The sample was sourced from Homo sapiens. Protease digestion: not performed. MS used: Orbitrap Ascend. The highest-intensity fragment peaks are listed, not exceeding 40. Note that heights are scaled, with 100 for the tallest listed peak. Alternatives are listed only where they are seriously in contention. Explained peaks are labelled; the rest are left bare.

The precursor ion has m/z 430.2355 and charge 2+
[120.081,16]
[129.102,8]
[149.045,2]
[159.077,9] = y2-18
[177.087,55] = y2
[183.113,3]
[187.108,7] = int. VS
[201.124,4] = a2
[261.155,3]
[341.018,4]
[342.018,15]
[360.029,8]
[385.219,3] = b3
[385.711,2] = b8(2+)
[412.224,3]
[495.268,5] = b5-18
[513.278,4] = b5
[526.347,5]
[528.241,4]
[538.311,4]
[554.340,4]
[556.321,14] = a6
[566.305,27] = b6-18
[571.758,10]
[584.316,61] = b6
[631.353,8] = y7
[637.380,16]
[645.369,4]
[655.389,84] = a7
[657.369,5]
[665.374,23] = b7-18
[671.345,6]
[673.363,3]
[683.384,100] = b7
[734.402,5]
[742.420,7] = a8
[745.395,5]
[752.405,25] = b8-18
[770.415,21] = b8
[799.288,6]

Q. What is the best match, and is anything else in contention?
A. EVRAGAVSA, very high, 99%

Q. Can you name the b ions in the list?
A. b3, b5, b6, b7 and b8.

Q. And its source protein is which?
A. Coatomer subunit gamma-1 (COPG1, Q9Y678), residues 486 to 494.